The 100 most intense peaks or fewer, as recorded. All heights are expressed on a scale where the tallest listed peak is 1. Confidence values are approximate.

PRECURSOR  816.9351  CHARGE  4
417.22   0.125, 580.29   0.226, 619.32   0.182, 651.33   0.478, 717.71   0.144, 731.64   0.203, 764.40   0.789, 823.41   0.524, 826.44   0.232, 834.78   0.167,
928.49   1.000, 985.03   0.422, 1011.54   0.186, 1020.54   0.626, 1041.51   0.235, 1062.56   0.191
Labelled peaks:
y3: 417.22
y4: 580.29
b17^3: 619.32
y5: 651.33
y6: 764.40
b15^2: 823.41
b7: 826.44
b17^2: 928.49
b18^2: 985.03
b19-H2O^2: 1011.54
b19^2: 1020.54
y8: 1041.51
Putative peptide: EARDQLLGFDSDKVAPLLALANYIAYRQN (high)
Chemical formula: C146H230N40O45; Theoretical neutral mass: 3263.6939 Da; Precursor error: +5.3 ppm; Explained intensity: 88%; Cleavages seen: 10 of 28; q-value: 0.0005; Precursor neutral mass: 3263.711 Da

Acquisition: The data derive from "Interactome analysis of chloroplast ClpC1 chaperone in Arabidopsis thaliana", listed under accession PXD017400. Sampled organism(s): Arabidopsis thaliana. Recorded for this sample: material: rosette leaf, StrepTactin affinity eluate. The digestion used trypsin. Acquisition instrument: Q Exactive.